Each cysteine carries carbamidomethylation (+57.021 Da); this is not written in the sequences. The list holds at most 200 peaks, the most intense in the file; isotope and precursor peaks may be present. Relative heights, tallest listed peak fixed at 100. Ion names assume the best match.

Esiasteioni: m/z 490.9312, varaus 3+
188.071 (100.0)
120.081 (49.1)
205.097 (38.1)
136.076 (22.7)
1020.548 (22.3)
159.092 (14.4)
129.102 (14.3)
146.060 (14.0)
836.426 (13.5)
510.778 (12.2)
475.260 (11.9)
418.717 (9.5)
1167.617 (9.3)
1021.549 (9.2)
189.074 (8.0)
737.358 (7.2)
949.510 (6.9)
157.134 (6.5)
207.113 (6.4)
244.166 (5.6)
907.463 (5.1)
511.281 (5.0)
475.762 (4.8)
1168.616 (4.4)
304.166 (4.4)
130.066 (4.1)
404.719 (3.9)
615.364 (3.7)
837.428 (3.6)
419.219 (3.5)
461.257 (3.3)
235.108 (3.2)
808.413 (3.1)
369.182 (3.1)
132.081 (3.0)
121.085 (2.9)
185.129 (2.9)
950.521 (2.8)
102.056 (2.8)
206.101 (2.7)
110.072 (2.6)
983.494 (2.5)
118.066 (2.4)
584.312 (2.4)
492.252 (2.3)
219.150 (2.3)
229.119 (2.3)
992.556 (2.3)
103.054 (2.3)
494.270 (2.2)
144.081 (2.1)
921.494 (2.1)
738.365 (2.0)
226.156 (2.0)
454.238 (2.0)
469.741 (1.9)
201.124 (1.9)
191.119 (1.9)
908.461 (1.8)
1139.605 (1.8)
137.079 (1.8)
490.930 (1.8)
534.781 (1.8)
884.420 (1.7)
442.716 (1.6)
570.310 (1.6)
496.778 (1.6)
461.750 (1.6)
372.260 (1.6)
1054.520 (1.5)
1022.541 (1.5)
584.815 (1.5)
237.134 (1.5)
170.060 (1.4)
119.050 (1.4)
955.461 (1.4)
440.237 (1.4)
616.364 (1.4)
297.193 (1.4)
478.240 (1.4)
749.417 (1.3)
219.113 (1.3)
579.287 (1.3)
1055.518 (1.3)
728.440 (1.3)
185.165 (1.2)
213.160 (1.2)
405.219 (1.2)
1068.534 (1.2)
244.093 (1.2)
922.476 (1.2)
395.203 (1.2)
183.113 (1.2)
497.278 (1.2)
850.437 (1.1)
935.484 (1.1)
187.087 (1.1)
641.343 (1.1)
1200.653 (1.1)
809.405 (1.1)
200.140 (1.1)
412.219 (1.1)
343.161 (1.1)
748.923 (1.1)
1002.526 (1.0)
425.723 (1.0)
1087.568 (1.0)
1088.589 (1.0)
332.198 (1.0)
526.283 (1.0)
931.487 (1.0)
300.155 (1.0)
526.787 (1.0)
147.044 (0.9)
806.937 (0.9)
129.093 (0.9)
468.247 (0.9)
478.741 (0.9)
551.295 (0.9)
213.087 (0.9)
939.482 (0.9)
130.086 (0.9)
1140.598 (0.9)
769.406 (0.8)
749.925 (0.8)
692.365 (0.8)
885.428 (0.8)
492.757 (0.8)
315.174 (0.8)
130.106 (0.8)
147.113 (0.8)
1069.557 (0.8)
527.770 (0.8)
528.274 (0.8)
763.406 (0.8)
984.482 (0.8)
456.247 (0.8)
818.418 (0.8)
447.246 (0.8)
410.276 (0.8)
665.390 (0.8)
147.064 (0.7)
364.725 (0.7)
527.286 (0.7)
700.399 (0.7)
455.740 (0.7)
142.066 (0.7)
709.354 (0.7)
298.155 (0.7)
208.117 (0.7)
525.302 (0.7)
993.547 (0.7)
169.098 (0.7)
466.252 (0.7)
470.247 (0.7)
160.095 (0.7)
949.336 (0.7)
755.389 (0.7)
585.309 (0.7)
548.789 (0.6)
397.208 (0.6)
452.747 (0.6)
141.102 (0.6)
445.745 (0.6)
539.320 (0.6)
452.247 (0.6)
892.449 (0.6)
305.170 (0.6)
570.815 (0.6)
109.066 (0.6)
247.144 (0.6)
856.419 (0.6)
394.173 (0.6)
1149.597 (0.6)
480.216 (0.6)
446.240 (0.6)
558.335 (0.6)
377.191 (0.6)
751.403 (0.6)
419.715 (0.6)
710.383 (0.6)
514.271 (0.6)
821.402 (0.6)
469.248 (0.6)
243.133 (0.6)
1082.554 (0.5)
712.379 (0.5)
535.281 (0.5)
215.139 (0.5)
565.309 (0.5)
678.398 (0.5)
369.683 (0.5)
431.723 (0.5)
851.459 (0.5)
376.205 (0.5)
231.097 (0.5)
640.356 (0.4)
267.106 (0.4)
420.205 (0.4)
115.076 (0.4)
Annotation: 205.097 [y1 +W], 304.166 [y2 +V], 405.219 [y11^3+], 395.203 [b3 +KEH], 494.270 [b4 +V], 551.295 [b5 +G], 737.358 [b7 +GE], 369.182 [b7^2+], 836.426 [b8 +V], 418.717 [b8^2+], 949.510 [b9 +L], 475.260 [b9^2+], 1020.548 [b10 +A], 510.778 [b10^2+], 1167.617 [b11 +F], 584.312 [b11^2+], 187.087 [y1-H2O], 377.191 [b3-H2O], 818.418 [b8-H2O], 466.252 [b9-H2O^2+], 1149.597 [b11-H2O], 992.556 [a10], 490.930 [parent^3+], 157.134 [int(LA-CO)], 185.129 [int(LA)], 185.165 [int(VL-CO)], 191.119 [int(AF-CO)], 201.124 [int(EV-CO)], 213.160 [int(VL)], 219.113 [int(AF)], 219.150 [int(FV-CO)], 229.119 [int(EV)], 237.134 [int(HV)], 244.093 [int(GGE)], 247.144 [int(FV)], 332.198 [int(LAF)], 343.161 [int(VGGE)], 102.056 [imm. E], 110.072 [imm. H], 120.081 [imm. F], 159.092 [imm. W], 121.085 [imm. F isotope], 160.095 [imm. W isotope], 206.101 [y1 isotope], 305.170 [y2 isotope], 369.683 [b7^2+ isotope], 419.219 [b8^2+ isotope], 475.762 [b9^2+ isotope], 511.281 [b10^2+ isotope], 584.815 [b11^2+ isotope], 738.365 [b7 isotope], 837.428 [b8 isotope], 950.521 [b9 isotope], 1021.549 [b10 isotope], 1168.616 [b11 isotope]
Possible peptides: {"KEHVGGEVLAFVW": "99%"}
PTMs: none
Explained intensity: 47%
Bond coverage: 10 of 12
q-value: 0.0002
Protein: Small ribosomal subunit protein uS8 (rpsH, B0MGV1)
Location: 121-133

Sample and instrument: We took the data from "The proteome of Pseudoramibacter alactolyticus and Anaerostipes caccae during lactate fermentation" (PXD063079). The study covers Anaerostipes caccae and Pseudoramibacter alactolyticus. Experimental condition: material: cells; time: mid-exponential phase. Enzyme: trypsin. Acquisition details: instrument Q Exactive, fragmentation HCD.